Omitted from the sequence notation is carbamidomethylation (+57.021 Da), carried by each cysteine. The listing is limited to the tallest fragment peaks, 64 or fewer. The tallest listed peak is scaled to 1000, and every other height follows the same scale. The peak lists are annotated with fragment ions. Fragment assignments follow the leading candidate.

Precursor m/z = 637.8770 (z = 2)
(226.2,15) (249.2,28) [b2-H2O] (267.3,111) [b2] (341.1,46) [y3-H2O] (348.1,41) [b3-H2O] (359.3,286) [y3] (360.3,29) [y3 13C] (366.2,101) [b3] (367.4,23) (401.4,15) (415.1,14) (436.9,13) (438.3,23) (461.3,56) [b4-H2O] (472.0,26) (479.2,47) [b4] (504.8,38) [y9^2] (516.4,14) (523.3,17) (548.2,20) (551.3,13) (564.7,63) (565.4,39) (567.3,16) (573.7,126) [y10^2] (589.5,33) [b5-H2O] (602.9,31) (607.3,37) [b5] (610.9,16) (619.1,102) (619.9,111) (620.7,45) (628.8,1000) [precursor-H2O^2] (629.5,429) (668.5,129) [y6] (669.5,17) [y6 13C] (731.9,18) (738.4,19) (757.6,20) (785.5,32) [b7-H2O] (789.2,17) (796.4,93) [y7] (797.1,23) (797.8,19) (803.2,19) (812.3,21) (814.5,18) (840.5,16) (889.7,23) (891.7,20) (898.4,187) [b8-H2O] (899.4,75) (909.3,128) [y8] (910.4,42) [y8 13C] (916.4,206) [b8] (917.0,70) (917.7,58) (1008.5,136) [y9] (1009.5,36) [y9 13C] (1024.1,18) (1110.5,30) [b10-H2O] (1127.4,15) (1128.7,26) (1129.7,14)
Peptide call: EHVIKPVIPDK
Probability correct: 99%
Molecular formula: C59H99N15O16
Residues the ladder does not order: P6-I8, P9-K11

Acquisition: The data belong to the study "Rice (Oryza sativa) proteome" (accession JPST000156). The material is from Oryza sativa. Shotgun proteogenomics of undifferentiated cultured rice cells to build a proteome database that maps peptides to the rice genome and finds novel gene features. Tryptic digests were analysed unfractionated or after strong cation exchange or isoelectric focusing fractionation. The sample: material: undifferentiated cultured cells; extract: tryptic digest; fraction: SCX flow-through. Digest: trypsin. The fragmentation method was CID, and the measurements were made on LTQ Orbitrap. MS2 resolution: low (0.5 m/z tolerance).